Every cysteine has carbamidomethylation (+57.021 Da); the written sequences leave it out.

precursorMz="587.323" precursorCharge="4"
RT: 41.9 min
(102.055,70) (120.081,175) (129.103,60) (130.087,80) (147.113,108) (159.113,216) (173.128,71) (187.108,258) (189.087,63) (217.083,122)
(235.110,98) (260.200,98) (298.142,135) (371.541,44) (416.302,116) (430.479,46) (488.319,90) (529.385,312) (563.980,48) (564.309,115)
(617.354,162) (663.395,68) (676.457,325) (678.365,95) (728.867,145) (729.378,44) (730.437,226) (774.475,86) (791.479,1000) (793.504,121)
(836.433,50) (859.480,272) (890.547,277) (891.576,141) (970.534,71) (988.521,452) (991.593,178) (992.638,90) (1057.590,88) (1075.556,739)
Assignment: ALNRNSDRSIPMTVDFIRLK - 90%
Modifications: none; Molecular formula: C101H172N32O30S; Monoisotopic mass: 2345.2638 Da; Intensity explained: 43%; Protein match: Hypoxanthine-guanine phosphoribosyltransferase (HPRT1, P00492); Taxon: Homo sapiens; Observed mass: 2345.263 Da; Order taken from the database: A1-I10, P11-M12
Labelled peaks: imm F 120.081, y1-H2O 129.103, y1-NH3 130.087, y1 147.113, y2 260.200, y3 416.302, y4 529.385, b10(2+) 564.309, y5 676.457, b13(2+) 728.867, y6 791.479, y7 890.547, y8 991.593

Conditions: Source species: Homo sapiens. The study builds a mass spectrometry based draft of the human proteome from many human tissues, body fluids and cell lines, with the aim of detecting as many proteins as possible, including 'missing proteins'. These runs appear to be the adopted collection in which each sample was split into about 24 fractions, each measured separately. The digest was prepared with trypsin. Peptides were fragmented with HCD.